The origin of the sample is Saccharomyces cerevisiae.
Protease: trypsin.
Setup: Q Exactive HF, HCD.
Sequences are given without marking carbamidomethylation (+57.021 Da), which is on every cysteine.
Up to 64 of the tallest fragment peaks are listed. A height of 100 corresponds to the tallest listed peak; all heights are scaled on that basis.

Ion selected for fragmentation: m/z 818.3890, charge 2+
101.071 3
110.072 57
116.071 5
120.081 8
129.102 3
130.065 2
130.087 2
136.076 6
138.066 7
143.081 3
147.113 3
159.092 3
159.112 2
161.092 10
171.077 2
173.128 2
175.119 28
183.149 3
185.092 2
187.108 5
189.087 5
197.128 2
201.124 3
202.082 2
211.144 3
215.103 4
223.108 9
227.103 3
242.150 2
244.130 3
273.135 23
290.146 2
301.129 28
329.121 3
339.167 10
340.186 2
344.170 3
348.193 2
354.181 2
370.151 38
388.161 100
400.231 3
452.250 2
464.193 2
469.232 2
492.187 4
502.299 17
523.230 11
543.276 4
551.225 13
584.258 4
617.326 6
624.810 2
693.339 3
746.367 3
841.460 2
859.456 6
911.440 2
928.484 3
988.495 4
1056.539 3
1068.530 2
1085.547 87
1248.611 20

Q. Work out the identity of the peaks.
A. {"y1": 175.119, "y2": 290.146, "y4": 502.299, "y5": 617.326, "y6": 746.367, "y7": 859.456, "y8": 988.495, "y9": 1085.547, "y9++": 543.276, "y10": 1248.611, "y10++": 624.810, "y11++": 693.339, "b3": 388.161, "b4": 551.225, "y9-NH3": 1068.530, "b3-H2O": 370.151, "a2": 223.108, "a4": 523.230, "int. VD-CO": 187.108, "int. VD": 215.103, "int. PE": 227.103, "int. YH-CO": 273.135, "int. YH": 301.129, "int. PEI": 340.186, "int. YHY": 464.193, "int. PEIE": 469.232, "int. PEIED": 584.258, "Imm-H": 110.072, "Imm-Y": 136.076}

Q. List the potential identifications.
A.
1. SYHYPEIEDLVDR (99%)